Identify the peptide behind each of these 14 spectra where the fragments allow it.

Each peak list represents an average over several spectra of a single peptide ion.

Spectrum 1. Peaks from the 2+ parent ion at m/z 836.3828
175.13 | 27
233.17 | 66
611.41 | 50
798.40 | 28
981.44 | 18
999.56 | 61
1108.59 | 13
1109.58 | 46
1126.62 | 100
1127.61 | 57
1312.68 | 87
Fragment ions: y1 at 175.13 | y5 at 611.41 | y9 at 1126.62 | y10 at 1312.68 | y8-17 at 981.44 | y9-18 at 1108.59 | y9-17 at 1109.58 | a2 at 233.17 | y9 M+1 at 1127.61
Likeliest peptide: EMVWQNSWAYTTR
Estimated confidence: 90%
Runners-up: none

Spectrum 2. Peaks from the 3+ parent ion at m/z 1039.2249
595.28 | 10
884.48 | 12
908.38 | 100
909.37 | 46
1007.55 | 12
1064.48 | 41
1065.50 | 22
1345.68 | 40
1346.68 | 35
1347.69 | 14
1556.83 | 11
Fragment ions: y8 at 908.38 | y9 at 1007.55 | y10 at 1064.48 | y13 at 1345.68 | b9 at 884.48 | y8 M+1 at 909.37 | y10 M+1 at 1065.50
Likeliest peptide: AFAPDGVILFSDILTPLPAIGVPFDISDSK
Estimated confidence: 60%
Runners-up: none

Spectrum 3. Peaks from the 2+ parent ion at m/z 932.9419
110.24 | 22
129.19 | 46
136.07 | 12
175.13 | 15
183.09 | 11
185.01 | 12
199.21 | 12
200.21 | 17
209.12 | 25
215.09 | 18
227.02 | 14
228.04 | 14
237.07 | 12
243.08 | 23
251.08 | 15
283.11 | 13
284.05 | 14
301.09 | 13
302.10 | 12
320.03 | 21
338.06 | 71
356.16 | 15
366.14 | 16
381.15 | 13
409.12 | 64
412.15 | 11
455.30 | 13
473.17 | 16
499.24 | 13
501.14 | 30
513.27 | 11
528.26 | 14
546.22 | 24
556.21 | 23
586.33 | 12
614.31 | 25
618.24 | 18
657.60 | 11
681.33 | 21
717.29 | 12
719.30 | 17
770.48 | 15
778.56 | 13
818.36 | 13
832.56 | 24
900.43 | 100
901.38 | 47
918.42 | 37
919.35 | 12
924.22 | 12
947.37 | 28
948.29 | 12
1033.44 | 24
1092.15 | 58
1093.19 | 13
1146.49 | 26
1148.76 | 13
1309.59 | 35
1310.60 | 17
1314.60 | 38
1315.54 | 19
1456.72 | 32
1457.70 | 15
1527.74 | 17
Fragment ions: y1 at 175.13 | y4 at 546.22 | y7 at 918.42 | y8 at 1033.44 | y9 at 1146.49 | y10 at 1309.59 | y11 at 1456.72 | y12 at 1527.74 | b3 at 338.06 | b5 at 556.21 | b6 at 719.30 | b8 at 947.37 | y7-18 at 900.43 | b2-18 at 183.09 | b3-18 at 320.03 | a4 at 381.15 | b4 or y3 at 409.12 | y4-18 or a5 at 528.26 | imm Y at 136.07 | y7-18 M+1 at 901.38 | y7 M+1 at 919.35 | b8 M+1 at 948.29 | y10 M+1 at 1310.60 | y11 M+1 at 1457.70
Likeliest peptide: AEHAFYLDW[+15.9949]AVHSFR
Estimated confidence: 99%
Runners-up: none

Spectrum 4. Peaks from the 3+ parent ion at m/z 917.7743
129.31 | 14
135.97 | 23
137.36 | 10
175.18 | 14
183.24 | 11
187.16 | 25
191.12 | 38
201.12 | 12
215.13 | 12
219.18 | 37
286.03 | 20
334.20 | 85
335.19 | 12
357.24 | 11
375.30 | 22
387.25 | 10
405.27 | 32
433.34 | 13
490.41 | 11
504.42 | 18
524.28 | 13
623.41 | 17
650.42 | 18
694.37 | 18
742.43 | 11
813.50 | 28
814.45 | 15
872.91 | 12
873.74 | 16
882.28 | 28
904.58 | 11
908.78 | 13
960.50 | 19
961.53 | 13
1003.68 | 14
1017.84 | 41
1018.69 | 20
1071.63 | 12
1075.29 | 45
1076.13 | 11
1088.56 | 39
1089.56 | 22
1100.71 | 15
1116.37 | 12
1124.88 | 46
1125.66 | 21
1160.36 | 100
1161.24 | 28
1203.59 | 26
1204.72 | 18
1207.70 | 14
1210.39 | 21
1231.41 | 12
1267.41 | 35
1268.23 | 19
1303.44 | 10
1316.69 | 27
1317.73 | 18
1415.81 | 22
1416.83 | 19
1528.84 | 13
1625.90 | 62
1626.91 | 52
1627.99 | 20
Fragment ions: y1 at 175.18 | y3 at 375.30 | y4 at 490.41 | y5 at 650.42 | y7 at 960.50 | y8 at 1088.56 | y9 at 1203.59 | y10 at 1316.69 | y11 at 1415.81 | y12 at 1528.84 | y13 at 1625.90 | y14^2 at 882.28 | y17^2 at 1017.84 | y18^2 at 1075.29 | y19^2 at 1124.88 | y20^2 at 1160.36 | y22^2 at 1267.41 | b2 at 219.18 | b3 at 334.20 | b4 at 433.34 | b5 at 504.42 | y3-18 at 357.24 | b2-18 at 201.12 | a2 at 191.12 | a4 at 405.27 | y6 or y13^2 at 813.50 | y7 M+1 at 961.53 | y8 M+1 at 1089.56 | y9 M+1 at 1204.72 | y10 M+1 at 1317.73 | y11 M+1 at 1416.83 | y13 M+1 at 1626.91
Likeliest peptide: FADVAVDGVDHPIVIDQFYC[+57.0215]DVTR
Estimated confidence: 99%
Runners-up: none

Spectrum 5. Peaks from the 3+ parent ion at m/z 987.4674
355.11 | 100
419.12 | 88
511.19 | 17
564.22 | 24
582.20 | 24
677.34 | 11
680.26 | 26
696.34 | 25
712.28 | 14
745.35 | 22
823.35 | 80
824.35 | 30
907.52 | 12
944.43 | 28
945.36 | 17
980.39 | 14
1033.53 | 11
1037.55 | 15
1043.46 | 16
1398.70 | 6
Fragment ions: y3 at 419.12 | y8 at 944.43 | y9 at 1043.46 | y12 at 1398.70 | y17^2 at 907.52 | b5 at 511.19 | b6 at 582.20 | b8 at 823.35 | b10 at 1033.53 | b6-18 at 564.22 | b7-18 at 677.34 | b8 M+1 at 824.35 | y8 M+1 at 945.36
Likeliest peptide: AHNTSALQPINGPM[+15.9949]GGPQ[+0.9840]EVEAPLDPM[+15.9949]R
Estimated confidence: 55%
Runners-up: AHNTSALQPIN[+0.9840]GPM[+15.9949]GGPQEVEAPLDPM[+15.9949]R (30%)

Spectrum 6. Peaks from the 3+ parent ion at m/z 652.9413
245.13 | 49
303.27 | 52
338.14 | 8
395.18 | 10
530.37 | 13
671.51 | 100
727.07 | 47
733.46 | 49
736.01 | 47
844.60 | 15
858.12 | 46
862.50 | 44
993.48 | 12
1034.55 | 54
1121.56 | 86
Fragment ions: y2 at 303.27 | y5 at 733.46 | y6 at 862.50 | y8 at 1034.55 | y9 at 1121.56 | y11^2 at 671.51 | y12^2 at 736.01 | y14^2 at 858.12 | y4-17 at 530.37 | y6-18 at 844.60 | y12-18^2 at 727.07
Likeliest peptide: ELEDEGYSGDEWEDRK
Estimated confidence: 99%
Runners-up: none

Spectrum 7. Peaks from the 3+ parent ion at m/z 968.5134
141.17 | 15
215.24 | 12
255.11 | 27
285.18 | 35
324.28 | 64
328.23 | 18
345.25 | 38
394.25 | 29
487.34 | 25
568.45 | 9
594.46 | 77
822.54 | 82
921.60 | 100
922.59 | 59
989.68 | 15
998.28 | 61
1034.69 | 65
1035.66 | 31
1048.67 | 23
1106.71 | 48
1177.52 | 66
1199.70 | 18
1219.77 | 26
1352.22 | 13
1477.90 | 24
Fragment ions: y4 at 594.46 | y6 at 822.54 | y7 at 921.60 | y8 at 1034.69 | y16^2 at 998.28 | b5 at 487.34 | b22^2 at 1219.77 | y2-18 at 285.18 | a4 at 345.25 | y7 M+1 at 922.59 | y8 M+1 at 1035.66
Likeliest peptide: AMGLNPIIVLEM[+15.9949]EEELAIVLDQYRK
Estimated confidence: 85%
Runners-up: none

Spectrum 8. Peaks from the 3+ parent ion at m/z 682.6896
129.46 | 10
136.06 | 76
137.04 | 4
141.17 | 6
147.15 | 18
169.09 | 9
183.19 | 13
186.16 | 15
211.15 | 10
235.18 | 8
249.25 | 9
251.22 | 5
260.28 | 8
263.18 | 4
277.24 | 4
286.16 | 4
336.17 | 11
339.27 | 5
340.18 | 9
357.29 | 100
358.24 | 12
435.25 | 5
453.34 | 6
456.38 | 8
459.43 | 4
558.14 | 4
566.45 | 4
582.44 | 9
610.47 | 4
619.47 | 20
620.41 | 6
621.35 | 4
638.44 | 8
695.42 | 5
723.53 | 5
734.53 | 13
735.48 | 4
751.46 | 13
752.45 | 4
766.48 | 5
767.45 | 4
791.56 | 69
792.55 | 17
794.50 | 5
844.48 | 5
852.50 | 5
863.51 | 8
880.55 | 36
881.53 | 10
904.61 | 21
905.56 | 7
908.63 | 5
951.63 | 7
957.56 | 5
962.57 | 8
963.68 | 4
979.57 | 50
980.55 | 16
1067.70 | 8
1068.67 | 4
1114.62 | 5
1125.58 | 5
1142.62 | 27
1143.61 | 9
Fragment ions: y1 at 147.15 | y2 at 260.28 | y3 at 357.29 | y4 at 456.38 | y5 at 619.47 | y6 at 734.53 | y7 at 791.56 | y8 at 904.61 | y9 at 1067.70 | b2 at 186.16 | b6 at 638.44 | b7 at 751.46 | b8 at 880.55 | b9 at 979.57 | b10 at 1142.62 | y3-18 at 339.27 | b2-17 at 169.09 | b8-17 at 863.51 | b9-17 at 962.57 | b10-17 at 1125.58 | a8 at 852.50 | imm Y at 136.06 | y3 M+1 at 358.24 | y6 M+1 at 735.48 | b7 M+1 at 752.45 | y7 M+1 at 792.55 | b8 M+1 at 881.53 | y8 M+1 at 905.56 | b9-17 M+1 at 963.68 | b9 M+1 at 980.55 | y9 M+1 at 1068.67 | b10 M+1 at 1143.61
Likeliest peptide: ANISDHLEVYLGDYVPLK
Estimated confidence: 99%
Runners-up: none

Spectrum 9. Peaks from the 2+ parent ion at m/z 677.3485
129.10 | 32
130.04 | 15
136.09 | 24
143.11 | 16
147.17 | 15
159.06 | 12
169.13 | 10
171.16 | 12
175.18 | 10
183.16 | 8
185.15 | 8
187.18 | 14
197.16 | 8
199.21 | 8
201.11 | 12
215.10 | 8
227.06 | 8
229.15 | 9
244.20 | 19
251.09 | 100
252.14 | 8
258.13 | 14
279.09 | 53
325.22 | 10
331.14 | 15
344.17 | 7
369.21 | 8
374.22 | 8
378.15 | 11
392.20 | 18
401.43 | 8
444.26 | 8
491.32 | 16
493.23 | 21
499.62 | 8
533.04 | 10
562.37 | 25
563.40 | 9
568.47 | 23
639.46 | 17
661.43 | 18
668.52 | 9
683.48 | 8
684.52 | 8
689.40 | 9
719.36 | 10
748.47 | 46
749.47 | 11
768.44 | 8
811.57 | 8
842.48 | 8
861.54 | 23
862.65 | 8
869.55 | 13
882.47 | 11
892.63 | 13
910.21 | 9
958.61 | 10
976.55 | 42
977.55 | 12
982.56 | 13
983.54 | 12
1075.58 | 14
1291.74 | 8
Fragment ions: y1 at 147.17 | y4 at 392.20 | y5 at 491.32 | y6 at 562.37 | y7 at 661.43 | y7^2 at 331.14 | y8 at 748.47 | y9 at 861.54 | y10 at 976.55 | y11 at 1075.58 | b2 at 279.09 | b3 at 378.15 | b4 at 493.23 | y1-18 at 129.10 | y4-18 at 374.22 | a2 at 251.09 | p-18^2 at 668.52 | imm Y at 136.09 | y6 M+1 at 563.40 | y8 M+1 at 749.47 | y9 M+1 at 862.65 | y10 M+1 at 977.55
Likeliest peptide: DYVDISVAVGTSK
Estimated confidence: 99%
Runners-up: none

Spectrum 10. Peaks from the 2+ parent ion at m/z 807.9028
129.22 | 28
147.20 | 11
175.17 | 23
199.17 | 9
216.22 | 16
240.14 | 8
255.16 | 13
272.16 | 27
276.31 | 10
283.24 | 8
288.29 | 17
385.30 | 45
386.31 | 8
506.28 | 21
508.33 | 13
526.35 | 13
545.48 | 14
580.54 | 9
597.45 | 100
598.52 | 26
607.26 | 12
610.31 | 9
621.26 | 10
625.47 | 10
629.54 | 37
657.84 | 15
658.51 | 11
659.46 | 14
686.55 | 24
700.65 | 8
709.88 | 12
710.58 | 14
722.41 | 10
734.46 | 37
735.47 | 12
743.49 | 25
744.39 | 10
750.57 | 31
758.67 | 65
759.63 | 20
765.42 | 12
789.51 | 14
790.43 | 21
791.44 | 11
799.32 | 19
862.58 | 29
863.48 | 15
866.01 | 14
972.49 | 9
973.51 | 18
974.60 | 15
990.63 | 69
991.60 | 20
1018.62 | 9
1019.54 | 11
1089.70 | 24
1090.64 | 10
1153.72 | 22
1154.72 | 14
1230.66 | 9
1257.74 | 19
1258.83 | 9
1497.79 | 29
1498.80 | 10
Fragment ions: y1 at 175.17 | y2 at 272.16 | y3 at 385.30 | y5 at 597.45 | y6 at 734.46 | y7 at 862.58 | y8 at 990.63 | y9 at 1089.70 | y9^2 at 545.48 | y11 at 1257.74 | y11^2 at 629.54 | y12^2 at 657.84 | y13^2 at 686.55 | y15^2 at 750.57 | b7 at 526.35 | b8 at 625.47 | b11 at 1018.62 | b13 at 1230.66 | y2-17 at 255.16 | y8-17 at 973.51 | b4-18 at 283.24 | b7-18 at 508.33 | a3 at 216.22 | y3 M+1 at 386.31 | y5 M+1 at 598.52 | y6 M+1 at 735.47 | y8 M+1 at 991.60 | y9 M+1 at 1090.64 | y11 M+1 at 1258.83
Likeliest peptide: DGAGGPAVQQHPDLPR
Estimated confidence: 99%
Runners-up: none

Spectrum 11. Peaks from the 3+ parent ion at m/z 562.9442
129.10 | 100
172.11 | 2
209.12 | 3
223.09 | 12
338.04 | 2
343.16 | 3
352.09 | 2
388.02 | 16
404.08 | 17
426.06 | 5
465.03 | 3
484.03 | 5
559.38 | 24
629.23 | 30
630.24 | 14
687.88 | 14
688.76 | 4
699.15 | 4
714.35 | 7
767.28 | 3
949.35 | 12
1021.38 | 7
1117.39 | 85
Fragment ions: y4 at 404.08 | y9 at 949.35 | y11 at 1117.39 | y11^2 at 559.38 | y13^2 at 687.88 | y1-18 at 129.10 | y14-18^2 at 714.35
Likeliest peptide: AAVAEKPAGEEETAGEK
Estimated confidence: 90%
Runners-up: none

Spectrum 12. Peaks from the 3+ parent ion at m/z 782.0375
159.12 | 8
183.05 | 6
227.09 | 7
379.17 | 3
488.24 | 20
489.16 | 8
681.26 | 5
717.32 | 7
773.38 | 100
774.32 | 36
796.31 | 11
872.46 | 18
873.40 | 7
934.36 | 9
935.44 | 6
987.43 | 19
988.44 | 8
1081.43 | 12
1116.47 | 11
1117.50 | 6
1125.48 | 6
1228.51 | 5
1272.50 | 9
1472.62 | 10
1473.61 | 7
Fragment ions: y4 at 488.24 | y7 at 773.38 | y8 at 872.46 | y9 at 987.43 | y10 at 1116.47 | b8 at 934.36 | b9 at 1081.43 | b10 at 1228.51 | b12 at 1472.62 | b2-18 at 183.05 | y4 M+1 at 489.16 | y7 M+1 at 774.32 | y8 M+1 at 873.40 | b8 M+1 at 935.44 | y9 M+1 at 988.44 | y10 M+1 at 1117.50 | b12 M+1 at 1473.61
Likeliest peptide: AEFDDVKEFFEDVGEVVDVR
Estimated confidence: 90%
Runners-up: none

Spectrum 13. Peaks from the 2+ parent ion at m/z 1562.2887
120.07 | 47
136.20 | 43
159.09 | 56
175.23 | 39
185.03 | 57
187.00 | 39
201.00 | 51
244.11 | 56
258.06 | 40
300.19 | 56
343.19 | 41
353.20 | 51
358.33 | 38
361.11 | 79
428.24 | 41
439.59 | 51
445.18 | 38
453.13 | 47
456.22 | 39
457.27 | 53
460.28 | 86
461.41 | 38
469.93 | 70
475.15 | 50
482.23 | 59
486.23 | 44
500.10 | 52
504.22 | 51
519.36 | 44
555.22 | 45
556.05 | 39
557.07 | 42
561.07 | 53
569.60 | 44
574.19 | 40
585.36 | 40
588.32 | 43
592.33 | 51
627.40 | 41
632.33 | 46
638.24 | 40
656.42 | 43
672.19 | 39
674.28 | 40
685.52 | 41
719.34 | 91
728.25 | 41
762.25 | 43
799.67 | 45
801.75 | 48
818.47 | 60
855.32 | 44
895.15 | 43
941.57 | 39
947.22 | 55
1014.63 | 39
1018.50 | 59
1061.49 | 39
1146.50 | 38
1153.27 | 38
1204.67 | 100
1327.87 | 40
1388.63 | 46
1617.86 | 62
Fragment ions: y3 at 361.11 | y4 at 460.28 | y5 at 588.32 | y6 at 719.34 | y7 at 818.47 | y9 at 1018.50 | y11 at 1204.67 | y13 at 1388.63 | y16 at 1617.86 | y22^2 at 1153.27 | b9 at 762.25 | b11 or y8 at 947.22 | imm F at 120.07
Likeliest peptide: AVGSTGM[+15.9949]AAGQFLDLAGATALGEAEVMQVLTK
Estimated confidence: 90%
Runners-up: none

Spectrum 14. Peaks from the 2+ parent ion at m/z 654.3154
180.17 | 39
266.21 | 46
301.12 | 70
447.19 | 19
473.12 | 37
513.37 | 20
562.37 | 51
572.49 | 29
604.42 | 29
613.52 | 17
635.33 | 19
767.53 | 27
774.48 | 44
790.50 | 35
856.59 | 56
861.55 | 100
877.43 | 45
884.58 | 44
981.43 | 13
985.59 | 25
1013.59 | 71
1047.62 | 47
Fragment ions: y4 at 562.37 | y6 at 774.48 | y7 at 861.55 | b4 at 447.19 | y2-18 at 266.21 | b3-18 at 301.12 | b10-18^2 at 572.49
Likeliest peptide: C[+57.0215]SAQSVLFMHK
Estimated confidence: 90%
Runners-up: none

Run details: Sample: Zea mays. Fragmentation = HCD. Fragment m/z values are accurate only to about 0.5.